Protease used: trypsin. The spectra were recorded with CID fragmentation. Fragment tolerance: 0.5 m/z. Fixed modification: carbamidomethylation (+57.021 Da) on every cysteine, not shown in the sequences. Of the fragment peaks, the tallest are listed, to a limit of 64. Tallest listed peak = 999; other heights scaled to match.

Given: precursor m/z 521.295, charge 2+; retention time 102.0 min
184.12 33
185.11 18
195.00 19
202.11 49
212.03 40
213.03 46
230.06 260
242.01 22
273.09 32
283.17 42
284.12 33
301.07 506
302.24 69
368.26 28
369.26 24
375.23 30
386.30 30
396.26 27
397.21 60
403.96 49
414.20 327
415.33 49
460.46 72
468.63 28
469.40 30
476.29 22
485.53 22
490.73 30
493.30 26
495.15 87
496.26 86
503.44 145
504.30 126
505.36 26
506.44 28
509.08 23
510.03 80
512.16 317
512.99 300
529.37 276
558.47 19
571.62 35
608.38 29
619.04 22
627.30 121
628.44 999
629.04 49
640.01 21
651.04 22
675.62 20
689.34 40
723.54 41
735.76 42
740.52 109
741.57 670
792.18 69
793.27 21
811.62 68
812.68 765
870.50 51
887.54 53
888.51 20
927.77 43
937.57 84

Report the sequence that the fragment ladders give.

For precursor m/z 521.295 and charge 2+: neutral mass 1040.575 Da.

The y ladder begins at 19.018 (water plus a proton) and is read from the C-terminus:
y 529.37: +510.35 = residues left unassigned
y 628.44: +99.07 = V
y 741.57: +113.13 = L/I
y 812.68: +71.11 = A
Subtracting the last y ion from MH+: 228.90 = a gap that fits D + N, or K/Q + T (order open)

b ladder, read from the N-terminal end, beginning with a proton (1.007):
b2 230.06: +229.05 = a gap that fits D + N, or K/Q + T (order open)
b3 301.07: +71.01 = A
b4 414.20: +113.13 = L/I
b6 627.30: +213.10 = a gap that fits G + R, or N + V (order open)
b7 740.52: +113.22 = L/I
b8 887.54: +147.02 = F
Subtract the last b ion from the whole peptide (MH+, less water): 136.03 = residues left unassigned

b 627.30 plus y 529.37 differs from the neutral mass plus two protons by 114.08 = N

From these steps alone: <229.05>ALVNLF<136.03>. Any L could be I.

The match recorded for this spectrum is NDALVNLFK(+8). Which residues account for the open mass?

- ND: calculated 229.070, observed 229.05
- K(+8): calculated 136.109, observed 136.03
Its calculated mass is 1040.575 Da, and the precursor gives 1040.575.

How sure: 99%
Peak assignments: a2 = 202.11, b2-H2O = 212.03, b2-NH3 = 213.03, b2 = 230.06, a3 = 273.09, b3-H2O = 283.17, b3 = 301.07, b4-H2O = 396.26, b4 = 414.20, b5-H2O = 495.15, prec-H2O^2 = 512.16, y4 = 529.37, b6 = 627.30, y5 = 628.44, b7 = 740.52, y6 = 741.57, y7 = 812.68, b8-NH3 = 870.50, b8 = 887.54, b8 isotope = 888.51